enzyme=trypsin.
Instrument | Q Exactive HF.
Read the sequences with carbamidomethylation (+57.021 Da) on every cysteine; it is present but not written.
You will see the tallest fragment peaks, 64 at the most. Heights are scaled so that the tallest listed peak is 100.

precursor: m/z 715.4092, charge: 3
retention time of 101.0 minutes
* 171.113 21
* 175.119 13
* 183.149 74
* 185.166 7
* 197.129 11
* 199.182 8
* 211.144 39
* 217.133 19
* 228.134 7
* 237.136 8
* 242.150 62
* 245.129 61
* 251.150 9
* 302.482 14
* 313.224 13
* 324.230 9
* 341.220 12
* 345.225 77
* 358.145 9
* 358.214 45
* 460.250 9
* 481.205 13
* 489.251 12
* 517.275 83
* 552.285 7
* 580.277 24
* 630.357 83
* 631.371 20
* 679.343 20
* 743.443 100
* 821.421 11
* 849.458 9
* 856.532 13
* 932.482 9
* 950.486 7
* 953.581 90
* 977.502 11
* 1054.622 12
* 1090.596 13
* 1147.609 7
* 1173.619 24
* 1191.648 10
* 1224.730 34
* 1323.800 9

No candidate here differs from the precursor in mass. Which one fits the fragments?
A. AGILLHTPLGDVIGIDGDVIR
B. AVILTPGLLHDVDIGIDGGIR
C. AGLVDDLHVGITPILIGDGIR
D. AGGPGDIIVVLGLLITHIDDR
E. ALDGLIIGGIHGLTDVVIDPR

Answer: C, AGLVDDLHVGITPILIGDGIR. Matched ions (b and y): 2 for A, 5 for B, 18 for C, 1 for D and 1 for E.

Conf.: near certain, 99%
Ions assigned: 175.119 y1+ | 345.225 y3+ | 460.250 y4+ | 517.275 y5+ | 630.357 y6+ | 743.443 y7+ | 856.532 y8+ | 953.581 y9+ | 1054.622 y10+ | 1224.730 y12+ | 1323.800 y13+ | 242.150 b3+ | 341.220 b4+ | 821.421 b8+ | 977.502 b10+ | 489.251 b10++ | 1090.596 b11+ | 1191.648 b12+ | 1173.619 b12-H2O+ | 313.224 a4+ | 171.113 int. GL | 183.149 int. PI-CO | 211.144 int. PI | 237.136 int. HV | 251.150 int. LH | 324.230 int. PIL | 481.205 int. DDLH